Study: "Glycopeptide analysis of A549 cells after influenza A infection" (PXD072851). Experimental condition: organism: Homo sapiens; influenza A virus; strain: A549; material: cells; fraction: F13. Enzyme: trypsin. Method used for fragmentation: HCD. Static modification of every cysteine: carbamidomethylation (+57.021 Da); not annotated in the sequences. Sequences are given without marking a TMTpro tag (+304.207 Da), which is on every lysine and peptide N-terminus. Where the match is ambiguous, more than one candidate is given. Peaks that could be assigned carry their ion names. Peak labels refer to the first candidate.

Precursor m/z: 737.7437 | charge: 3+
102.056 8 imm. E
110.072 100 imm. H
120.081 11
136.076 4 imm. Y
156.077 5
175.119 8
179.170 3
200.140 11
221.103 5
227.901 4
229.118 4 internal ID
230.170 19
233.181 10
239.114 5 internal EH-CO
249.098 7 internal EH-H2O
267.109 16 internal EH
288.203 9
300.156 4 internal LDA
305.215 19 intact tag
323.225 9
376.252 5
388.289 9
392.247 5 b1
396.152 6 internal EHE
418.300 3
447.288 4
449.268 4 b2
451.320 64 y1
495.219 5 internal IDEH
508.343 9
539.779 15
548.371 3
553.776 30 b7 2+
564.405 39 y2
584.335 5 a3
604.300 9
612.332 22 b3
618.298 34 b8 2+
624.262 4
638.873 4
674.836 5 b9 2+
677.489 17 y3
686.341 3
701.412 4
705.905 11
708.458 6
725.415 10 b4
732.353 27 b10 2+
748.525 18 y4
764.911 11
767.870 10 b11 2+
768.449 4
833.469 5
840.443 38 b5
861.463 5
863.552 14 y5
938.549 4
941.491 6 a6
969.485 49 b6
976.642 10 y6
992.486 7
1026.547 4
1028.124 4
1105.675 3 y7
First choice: SGYIDEHELDALLK
Est. probability: 0.99
Molecular formula: C87[13C]14H161N19[15N]4O31
Calculated mass: 2210.2080 Da
Error: +0.6 ppm
Intensity explained: 72%
Backbone bonds with an ion: 13 of 13
Taxon: Homo sapiens
Precursor neutral mass: 2210.209 Da
Order not shown by the fragments: none